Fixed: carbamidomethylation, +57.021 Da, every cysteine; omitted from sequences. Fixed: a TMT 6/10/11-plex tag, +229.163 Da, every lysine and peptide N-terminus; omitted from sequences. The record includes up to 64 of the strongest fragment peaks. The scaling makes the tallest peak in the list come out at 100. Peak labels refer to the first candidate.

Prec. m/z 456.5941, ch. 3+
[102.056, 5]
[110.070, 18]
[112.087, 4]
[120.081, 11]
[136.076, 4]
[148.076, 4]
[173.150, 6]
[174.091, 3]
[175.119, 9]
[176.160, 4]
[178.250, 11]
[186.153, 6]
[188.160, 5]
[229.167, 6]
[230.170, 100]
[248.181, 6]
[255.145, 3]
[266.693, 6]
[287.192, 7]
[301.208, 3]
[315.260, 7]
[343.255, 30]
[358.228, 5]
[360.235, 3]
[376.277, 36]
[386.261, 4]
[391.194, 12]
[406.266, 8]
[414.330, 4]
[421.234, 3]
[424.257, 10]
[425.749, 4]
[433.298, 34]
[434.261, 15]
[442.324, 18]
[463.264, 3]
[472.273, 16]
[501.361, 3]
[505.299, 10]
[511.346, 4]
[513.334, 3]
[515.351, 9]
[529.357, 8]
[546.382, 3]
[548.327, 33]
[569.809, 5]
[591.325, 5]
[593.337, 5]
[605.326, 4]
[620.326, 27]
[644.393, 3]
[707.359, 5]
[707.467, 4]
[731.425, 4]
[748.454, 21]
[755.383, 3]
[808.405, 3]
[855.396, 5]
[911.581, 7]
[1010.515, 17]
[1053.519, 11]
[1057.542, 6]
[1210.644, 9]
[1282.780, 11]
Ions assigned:
102.06 → immonium E
112.09 → immonium R-17
120.08 → immonium F
230.17 → whole tag
266.69 → y2(2+)
287.19 → b1
376.28 → y1
406.27 → a2
434.26 → b2
505.30 → b3
515.35 → y2-17
620.33 → b4
644.39 → y3-17
707.36 → b5
731.43 → y4-17
748.45 → y4
Likeliest peptide: GFADSERK - 99%
Molecular formula: C54[13C]8H100N14[15N]2O18
Calculated mass: 1366.7611 Da
Intensity explained: 41%
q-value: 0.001
Order taken from the database: none

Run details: Species sampled: Homo sapiens. Sample details: material: secretome (cell culture supernatant). The proteins had been digested by trypsin. Mass spectrometer: Q Exactive.